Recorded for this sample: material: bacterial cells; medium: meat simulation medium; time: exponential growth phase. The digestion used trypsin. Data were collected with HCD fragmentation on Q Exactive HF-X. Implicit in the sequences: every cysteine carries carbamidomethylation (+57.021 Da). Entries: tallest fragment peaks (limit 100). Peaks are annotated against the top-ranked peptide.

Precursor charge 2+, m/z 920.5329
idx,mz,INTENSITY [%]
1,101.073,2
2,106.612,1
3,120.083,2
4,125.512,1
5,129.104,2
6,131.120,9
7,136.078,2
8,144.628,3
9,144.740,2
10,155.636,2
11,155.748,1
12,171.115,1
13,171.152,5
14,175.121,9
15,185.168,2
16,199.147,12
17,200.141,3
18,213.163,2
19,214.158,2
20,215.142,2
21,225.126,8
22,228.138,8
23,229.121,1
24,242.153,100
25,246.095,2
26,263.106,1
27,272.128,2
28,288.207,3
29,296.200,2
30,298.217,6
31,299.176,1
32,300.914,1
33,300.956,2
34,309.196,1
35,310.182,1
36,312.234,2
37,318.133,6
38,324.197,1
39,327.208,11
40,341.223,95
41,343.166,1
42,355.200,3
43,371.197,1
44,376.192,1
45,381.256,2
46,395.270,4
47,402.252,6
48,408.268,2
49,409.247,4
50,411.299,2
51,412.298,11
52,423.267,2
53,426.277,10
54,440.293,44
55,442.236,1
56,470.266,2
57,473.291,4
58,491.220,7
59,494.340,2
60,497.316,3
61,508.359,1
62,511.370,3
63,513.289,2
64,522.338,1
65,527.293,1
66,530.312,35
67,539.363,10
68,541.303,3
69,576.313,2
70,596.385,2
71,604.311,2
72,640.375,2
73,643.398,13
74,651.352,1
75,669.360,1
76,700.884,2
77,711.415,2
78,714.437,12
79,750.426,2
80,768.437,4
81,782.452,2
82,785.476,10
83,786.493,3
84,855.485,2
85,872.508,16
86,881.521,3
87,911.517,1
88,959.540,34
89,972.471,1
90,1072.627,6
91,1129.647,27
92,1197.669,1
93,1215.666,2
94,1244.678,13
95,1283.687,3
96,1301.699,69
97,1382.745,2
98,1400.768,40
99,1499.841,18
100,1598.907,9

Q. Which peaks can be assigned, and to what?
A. 242.15 b(2)+, 341.22 b(3)+, 1301.70 y(14)+, 440.29 b(4)+, 1400.77 y(15)+, 530.31 y(5)+, 959.54 y(10)+, 1129.65 y(12)+, 1499.84 y(16)+, 872.51 y(9)+, 1244.68 y(13)+, 643.40 y(6)+, 714.44 y(7)+, 199.15 int VV, 412.30 a(4)+, 327.21 int QVV, 785.48 y(8)+, 426.28 int QVVV, 539.36 b(5)+, 1598.91 y(17)+, 175.12 y(1)+, 225.13 b(2)-NH3+, 228.14 int QV, 402.25 y(3)+, 1072.63 y(11)+, 298.22 int VVV, 171.15 int VV-CO, 473.29 y(4)+, 768.44 b(8)+, 511.37 a(5)+, 288.21 y(2)+, 1283.69 y(14)-H2O+, 200.14 int QV-CO, 881.52 b(9)+, 596.39 b(6)+, 214.16 a(2)+, 750.43 y(16)++, 700.88 y(15)++, 423.27 b(4)-NH3+, 101.07 Imm-Q, 513.29 y(5)-NH3+, 711.42 b(7)+, 272.13 int VGD, 855.49 y(9)-NH3+, 324.20 b(3)-NH3+, 911.52 p-H2O++, 343.17 int GDGL, 1197.67 b(13)+, 171.12 int GL, 371.20 int VVGD, 651.35 y(14)++, 299.18 int ANI, 522.34 b(5)-NH3+

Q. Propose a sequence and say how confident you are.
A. IQVVVGDGLSSAAIGANIR
Chance of being right: 0.99
Could also be: nothing close

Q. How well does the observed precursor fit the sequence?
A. The m/z should be 920.5180 in theory, so the error is +16.2 ppm.